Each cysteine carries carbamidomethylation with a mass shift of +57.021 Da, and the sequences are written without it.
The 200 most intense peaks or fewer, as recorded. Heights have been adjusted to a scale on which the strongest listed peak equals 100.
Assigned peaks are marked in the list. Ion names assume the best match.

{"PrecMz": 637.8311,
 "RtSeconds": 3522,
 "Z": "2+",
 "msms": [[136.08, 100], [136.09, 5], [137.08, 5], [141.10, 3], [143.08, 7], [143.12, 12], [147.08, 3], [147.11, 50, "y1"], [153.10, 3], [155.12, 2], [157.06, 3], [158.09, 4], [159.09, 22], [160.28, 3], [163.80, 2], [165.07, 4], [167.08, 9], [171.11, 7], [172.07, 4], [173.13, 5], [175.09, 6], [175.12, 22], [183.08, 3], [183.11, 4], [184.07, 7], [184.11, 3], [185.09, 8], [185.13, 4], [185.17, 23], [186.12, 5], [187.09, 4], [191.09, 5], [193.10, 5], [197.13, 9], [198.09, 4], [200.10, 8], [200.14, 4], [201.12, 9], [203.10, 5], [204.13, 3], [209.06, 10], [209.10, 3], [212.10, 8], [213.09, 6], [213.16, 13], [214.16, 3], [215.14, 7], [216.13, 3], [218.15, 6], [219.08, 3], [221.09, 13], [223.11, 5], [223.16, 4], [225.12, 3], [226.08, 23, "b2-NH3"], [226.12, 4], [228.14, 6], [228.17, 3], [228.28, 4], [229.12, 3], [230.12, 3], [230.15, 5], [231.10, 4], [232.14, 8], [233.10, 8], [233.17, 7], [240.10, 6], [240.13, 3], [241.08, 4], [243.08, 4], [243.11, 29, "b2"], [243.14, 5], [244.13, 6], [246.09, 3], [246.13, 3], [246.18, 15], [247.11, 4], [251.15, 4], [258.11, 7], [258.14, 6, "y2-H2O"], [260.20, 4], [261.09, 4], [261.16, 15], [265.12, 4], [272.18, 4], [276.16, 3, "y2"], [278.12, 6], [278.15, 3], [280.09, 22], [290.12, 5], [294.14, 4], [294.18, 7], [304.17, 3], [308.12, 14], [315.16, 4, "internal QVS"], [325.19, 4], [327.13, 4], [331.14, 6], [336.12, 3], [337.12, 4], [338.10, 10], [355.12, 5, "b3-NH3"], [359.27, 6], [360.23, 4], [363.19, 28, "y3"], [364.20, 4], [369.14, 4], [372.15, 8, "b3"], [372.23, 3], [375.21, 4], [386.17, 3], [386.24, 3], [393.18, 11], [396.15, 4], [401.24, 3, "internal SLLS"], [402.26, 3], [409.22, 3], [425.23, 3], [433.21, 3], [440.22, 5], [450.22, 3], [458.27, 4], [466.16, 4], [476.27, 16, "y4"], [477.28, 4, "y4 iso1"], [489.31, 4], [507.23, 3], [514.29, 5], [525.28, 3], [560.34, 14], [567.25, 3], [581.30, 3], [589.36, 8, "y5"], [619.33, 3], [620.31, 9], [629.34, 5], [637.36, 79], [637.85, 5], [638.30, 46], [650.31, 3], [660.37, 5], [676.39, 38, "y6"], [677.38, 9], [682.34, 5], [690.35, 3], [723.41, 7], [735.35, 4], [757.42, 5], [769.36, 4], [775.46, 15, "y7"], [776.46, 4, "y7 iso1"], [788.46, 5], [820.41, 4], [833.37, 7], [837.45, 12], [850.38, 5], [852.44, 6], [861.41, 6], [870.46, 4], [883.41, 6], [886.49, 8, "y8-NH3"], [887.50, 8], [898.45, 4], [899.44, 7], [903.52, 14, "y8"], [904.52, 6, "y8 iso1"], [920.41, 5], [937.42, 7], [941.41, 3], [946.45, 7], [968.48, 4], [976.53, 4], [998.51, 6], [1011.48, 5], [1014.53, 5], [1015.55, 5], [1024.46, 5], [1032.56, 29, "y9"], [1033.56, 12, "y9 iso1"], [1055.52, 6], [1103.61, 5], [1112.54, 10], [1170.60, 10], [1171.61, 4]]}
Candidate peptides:
1) NQEQVSLLSEK (99%)
PTMs: none
Monoisotopic mass: 1273.6514 Da
Intensity explained: 21%
Backbone bonds with an ion: 9 of 10
From protein: Luc7-like protein 3 (A0A8R2GCL8)
Precursor neutral mass: 1273.648 Da

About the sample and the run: Source organism: Bombyx mori. Experimental condition: material: whole animal; time: egg, freshly laid (white); stage: egg. The proteins had been digested by trypsin. Fragmentation by HCD; spectra measured on Orbitrap Exploris 480.